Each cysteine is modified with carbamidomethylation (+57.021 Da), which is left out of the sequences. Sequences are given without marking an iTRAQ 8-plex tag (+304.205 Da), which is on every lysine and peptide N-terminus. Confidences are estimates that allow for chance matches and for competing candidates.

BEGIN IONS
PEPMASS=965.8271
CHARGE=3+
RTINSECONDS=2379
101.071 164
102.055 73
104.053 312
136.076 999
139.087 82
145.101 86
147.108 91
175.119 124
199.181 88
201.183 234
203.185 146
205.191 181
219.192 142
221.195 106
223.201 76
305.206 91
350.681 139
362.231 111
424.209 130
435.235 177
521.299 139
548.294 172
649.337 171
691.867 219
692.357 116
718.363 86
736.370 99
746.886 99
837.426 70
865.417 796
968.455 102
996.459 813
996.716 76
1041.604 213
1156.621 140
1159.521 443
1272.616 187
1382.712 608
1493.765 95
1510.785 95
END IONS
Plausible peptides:
* GGETSEMYLIQPEDSSKPYR: very high, 99%
Modifications: only the fixed ones
Precursor error: +0.5 ppm
Bonds covered: 14 of 19
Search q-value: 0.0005
Organism: Capra hircus
Observed mass: 2894.459 Da
Peptide ends: one end was not made by the enzyme
Residues whose order the peaks leave open: G2-E3, P12-E13, S15-K17, P18-Y19
What each peak is: 101.071 [imm. Q] | 102.055 [imm. E] | 104.053 [imm. M] | 136.076 [imm. Y] | 175.119 [y1+] | 362.231 [b1+] | 435.235 [y3+] | 521.299 [y6++] | 548.294 [b3+] | 649.337 [b4+] | 691.867 [y9++] | 718.363 [b5-H2O+] | 736.370 [b5+] | 746.886 [y10-H2O++] | 837.426 [a6+] | 865.417 [b6+] | 996.459 [b7+] | 1041.604 [y6+] | 1156.621 [y7+] | 1159.521 [b8+] | 1272.616 [b9+] | 1382.712 [y9+] | 1493.765 [y10-NH3+] | 1510.785 [y10+]

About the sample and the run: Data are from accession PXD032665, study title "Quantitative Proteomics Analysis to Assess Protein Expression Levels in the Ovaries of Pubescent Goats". Taxonomy: Capra hircus. Recorded for this sample: strain: Anhui white goat; material: ovary; itraq mix: prepubertal and pubertal ovaries. The proteins were cleaved with trypsin. Acquired on Q Exactive HF.